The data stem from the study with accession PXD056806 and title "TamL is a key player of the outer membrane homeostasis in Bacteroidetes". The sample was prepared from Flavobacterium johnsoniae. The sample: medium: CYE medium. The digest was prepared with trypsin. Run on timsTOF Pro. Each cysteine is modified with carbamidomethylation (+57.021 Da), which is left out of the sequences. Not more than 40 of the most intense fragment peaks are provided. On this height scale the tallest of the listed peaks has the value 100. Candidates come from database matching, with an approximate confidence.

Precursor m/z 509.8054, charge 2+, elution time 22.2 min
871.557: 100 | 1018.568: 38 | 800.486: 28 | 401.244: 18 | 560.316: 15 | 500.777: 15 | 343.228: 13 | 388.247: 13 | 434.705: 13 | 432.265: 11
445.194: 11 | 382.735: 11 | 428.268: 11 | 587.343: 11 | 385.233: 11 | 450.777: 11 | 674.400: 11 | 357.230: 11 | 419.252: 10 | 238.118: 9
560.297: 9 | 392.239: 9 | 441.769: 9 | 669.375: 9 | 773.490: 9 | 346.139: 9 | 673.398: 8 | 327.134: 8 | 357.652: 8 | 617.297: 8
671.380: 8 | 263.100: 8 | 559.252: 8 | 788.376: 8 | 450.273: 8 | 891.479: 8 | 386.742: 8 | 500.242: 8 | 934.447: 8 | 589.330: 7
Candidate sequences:
#1 FRKPGTLVT	50%
Interpreted peaks: 432.265 b3 | 441.769 b8-NH3++ | 450.273 b8++ | 587.343 y6 | 669.375 b6-H2O | 800.486 b7